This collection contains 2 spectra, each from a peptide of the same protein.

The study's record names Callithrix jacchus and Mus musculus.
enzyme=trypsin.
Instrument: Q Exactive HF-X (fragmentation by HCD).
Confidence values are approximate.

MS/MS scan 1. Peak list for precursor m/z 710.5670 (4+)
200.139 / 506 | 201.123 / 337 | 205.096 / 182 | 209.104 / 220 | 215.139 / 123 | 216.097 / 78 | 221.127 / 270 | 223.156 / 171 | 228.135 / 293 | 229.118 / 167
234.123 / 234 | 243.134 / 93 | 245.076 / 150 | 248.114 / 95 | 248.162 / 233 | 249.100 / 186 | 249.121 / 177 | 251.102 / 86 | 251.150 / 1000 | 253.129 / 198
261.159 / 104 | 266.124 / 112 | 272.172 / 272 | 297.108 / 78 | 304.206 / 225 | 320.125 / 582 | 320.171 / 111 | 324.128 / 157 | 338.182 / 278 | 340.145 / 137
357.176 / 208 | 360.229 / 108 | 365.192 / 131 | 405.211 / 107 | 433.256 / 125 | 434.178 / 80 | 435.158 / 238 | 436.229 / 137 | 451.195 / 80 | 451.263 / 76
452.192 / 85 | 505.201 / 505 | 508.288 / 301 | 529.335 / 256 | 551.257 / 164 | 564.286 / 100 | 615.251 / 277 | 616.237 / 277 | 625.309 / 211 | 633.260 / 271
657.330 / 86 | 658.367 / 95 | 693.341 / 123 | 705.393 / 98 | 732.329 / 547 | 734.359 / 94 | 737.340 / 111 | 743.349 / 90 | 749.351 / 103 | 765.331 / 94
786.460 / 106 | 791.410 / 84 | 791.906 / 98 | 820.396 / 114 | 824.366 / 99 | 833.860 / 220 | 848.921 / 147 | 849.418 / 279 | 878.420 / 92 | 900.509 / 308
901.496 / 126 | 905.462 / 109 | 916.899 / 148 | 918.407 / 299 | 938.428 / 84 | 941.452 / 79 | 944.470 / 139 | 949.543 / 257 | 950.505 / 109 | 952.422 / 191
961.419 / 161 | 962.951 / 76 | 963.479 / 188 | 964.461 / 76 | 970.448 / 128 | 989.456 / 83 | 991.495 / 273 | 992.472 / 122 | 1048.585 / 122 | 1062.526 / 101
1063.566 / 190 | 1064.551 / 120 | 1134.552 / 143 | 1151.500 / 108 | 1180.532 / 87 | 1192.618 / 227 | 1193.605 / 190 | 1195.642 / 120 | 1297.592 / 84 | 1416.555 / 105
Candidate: LHSLGPEDEGVYHC[+58.0055]APSAWVQHADY
Posterior probability: 0.99
Explained peaks:
ion	m/z
a2	223.156
b2	251.150
y2	297.108
b3-H2O	320.171
HAD internal	324.128
b3	338.182
VQH internal	365.192
b4-H2O	433.256
VQHA internal	436.229
y7-NH3++	451.195
b4	451.263
y4	505.201
b5	508.288
y5-H2O	615.251
y5-NH3	616.237
y5	633.260
y6	732.329
b15++	833.860
b8	849.418
b17-H2O++	916.899
y7	918.407
b18-H2O++	952.422
b18++	961.419
y8	989.456
b11	1134.552
b12	1297.592

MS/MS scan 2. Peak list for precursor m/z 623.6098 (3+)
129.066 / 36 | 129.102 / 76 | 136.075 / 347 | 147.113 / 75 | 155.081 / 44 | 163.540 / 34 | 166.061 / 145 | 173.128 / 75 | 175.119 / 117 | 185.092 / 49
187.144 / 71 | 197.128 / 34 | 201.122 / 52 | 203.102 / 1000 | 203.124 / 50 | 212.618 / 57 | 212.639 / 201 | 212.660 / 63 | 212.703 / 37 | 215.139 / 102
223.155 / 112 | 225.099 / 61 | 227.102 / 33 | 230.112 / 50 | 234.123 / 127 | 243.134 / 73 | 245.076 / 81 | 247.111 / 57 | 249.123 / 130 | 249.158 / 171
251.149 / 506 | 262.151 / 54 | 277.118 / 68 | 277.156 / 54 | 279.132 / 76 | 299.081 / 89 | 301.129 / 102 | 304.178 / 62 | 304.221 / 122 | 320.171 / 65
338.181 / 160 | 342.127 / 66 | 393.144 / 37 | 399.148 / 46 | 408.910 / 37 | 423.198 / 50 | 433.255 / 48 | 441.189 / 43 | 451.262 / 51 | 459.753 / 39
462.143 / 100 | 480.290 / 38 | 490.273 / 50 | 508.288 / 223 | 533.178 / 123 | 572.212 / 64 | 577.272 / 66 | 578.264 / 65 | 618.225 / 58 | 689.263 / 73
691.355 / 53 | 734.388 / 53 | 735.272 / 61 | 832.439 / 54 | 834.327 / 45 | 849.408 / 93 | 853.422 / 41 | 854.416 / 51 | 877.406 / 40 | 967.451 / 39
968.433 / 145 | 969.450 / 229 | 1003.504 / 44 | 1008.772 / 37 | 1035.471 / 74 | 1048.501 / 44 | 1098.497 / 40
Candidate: LHSLGPEDEGVYHC[+58.0055]APS
Posterior probability: 0.99
Explained peaks:
ion	m/z
imm Y	136.075
GP internal	155.081
SL-CO internal	173.128
y2-H2O	185.092
SL internal	201.122
y2	203.102
a2	223.155
HS internal	225.099
PE internal	227.102
ED internal	245.076
b2	251.149
HC[+58.0055] internal	299.081
YH internal	301.129
b3-H2O	320.171
b3	338.181
PED internal	342.127
GPED internal	399.148
b4-H2O	433.255
b4	451.262
YHC[+58.0055] internal	462.143
a5	480.290
b5-H2O	490.273
b5	508.288
YHC[+58.0055]A internal	533.178
y5	572.212
b7	734.388
y6	735.272
b8	849.408
b10	1035.471

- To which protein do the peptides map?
  Immunoglobulin superfamily member 8 (IGSF8, A0A5F4WKF3, Callithrix jacchus).

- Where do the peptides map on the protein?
  LHSLGPEDEGVYHCAPS (607-623), LHSLGPEDEGVYHCAPSAWVQHADY (607-631).

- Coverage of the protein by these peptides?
  Covered: 25 of 689 residues = 4%.